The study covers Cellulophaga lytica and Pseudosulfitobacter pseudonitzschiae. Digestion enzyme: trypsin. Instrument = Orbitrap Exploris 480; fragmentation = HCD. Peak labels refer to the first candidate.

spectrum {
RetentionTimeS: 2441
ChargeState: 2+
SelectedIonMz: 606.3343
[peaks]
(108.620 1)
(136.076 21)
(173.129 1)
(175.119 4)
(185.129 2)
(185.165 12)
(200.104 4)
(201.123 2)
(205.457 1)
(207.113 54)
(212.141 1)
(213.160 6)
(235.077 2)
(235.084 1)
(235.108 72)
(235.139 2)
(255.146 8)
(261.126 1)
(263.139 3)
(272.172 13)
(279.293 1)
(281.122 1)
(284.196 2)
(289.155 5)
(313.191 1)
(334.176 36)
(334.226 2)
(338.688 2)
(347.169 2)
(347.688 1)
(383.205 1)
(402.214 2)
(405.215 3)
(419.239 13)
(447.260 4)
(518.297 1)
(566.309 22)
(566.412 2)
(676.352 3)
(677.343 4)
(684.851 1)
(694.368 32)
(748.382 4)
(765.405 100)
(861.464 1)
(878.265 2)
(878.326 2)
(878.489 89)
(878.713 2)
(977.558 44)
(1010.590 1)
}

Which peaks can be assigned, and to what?
765.405 is y6; 878.489 is y7; 235.108 is b2; 207.113 is a2; 977.558 is y8; 334.176 is b3; 694.368 is y5; 566.309 is y4; 136.076 is imm(Y); 272.172 is y2; 419.239 is y3; 185.165 is int(VI-CO); 255.146 is y2-NH3; 213.160 is int(VI); 447.260 is b4; 175.119 is y1; 677.343 is y5-NH3; 200.104 is int(AQ); 748.382 is y6-NH3; 263.139 is int(YV); 185.129 is int(IA); 402.214 is y3-NH3; 347.169 is int(AQF); 284.196 is int(VIA); 861.464 is y7-NH3; 518.297 is b5; 383.205 is y6²⁺; 347.688 is y5²⁺

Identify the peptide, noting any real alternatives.
AYVIAQFFPR
Conf.: confident

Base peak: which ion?
You are looking at y6 at m/z 765.405, which corresponds to the last 6 residues (AQFFPR), charge 1+.

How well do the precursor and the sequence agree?
m/z (calc) = 606.3322; error = +3.4 ppm.

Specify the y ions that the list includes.
y1, y2, y3, y4, y5, y6, y7 and y8.